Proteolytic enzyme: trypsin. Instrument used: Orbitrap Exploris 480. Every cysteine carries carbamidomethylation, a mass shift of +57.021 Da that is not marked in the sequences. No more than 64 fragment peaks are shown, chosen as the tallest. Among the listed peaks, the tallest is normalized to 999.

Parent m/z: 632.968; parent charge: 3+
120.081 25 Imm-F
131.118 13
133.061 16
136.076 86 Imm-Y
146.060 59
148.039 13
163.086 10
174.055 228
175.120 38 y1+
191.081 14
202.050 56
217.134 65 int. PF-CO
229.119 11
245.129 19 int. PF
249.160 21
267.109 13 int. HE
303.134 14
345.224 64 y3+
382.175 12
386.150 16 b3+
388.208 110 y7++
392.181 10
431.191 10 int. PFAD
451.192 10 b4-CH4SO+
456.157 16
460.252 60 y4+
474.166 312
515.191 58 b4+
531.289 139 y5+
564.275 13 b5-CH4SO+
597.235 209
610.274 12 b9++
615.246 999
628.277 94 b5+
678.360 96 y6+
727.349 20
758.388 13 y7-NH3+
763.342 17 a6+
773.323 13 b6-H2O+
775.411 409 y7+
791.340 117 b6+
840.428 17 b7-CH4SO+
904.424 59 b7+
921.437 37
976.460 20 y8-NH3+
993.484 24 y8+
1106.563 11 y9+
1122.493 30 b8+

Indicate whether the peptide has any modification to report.
Yes. Mods: oxidation on M2 and dioxidation on W8.

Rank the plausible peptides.
- TM[+15.9949]HELYLW[+31.9898]PFADAVR (85%)